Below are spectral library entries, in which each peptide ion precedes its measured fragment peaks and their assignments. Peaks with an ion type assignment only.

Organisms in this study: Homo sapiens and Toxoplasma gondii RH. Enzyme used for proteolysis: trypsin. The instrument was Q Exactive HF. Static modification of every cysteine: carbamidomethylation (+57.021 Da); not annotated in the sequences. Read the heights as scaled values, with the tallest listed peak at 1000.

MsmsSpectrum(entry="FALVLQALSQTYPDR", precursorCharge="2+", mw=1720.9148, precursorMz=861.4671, productMz=np.array([120.081,175.120,191.118,219.113,284.198,332.198,370.174,387.199,431.267,550.262,651.308,762.347,779.374,848.390,866.402,979.485,1032.509,1050.524,1178.585,1291.665,1390.733]), y=np.array([18,33,12,62,15,106,21,80,46,65,68,31,83,24,373,358,49,621,744,1000,240]), annotation=["immonium F","y1","a2","b2","int. ALV","b3","y3-NH3","y3","b4","y4","y5","y6-NH3","y6","y7-H2O","y7","y8","y9-H2O","y9","y10","y11","y12"])
How sure: high, 99%

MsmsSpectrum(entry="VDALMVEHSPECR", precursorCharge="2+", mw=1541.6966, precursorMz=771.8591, productMz=np.array([215.103,286.140,300.156,335.150,399.225,530.266,544.216,561.245,572.747,648.276,664.808,785.336,896.362,914.377,1013.448,1061.512,1144.488,1257.568]), y=np.array([62,186,62,77,81,82,59,221,73,381,67,671,147,876,934,224,1000,155]), annotation=["b2","b3","int. DAL","y2","b4","b5","y4-NH3","y4","y9^2","y5","y11^2","y6","y7-H2O","y7","y8","b10-H2O","y9","y10"])
How sure: high, 99%

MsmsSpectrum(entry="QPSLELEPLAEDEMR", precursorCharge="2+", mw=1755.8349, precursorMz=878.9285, productMz=np.array([173.129,175.119,201.123,208.109,243.133,296.125,306.160,330.169,409.209,435.203,533.204,538.252,550.232,750.313,779.392,863.402,869.921,943.419,960.448,1071.471,1089.489,1202.573,1331.610,1531.733]), y=np.array([12,22,12,19,14,14,25,13,36,36,12,83,31,67,85,26,707,36,1000,63,344,433,188,323]), annotation=["int. SL-CO","y1","int. SL","b2-H2O","int. LE","b3-NH3","y2","int. SLE","b4-NH3","y3","y4-NH3","b5-NH3","y4","y6","b7-H2O","y7","p-H2O^2","y8-NH3","y8","y9-H2O","y9","y10","y11","y13"])
How sure: high, 99%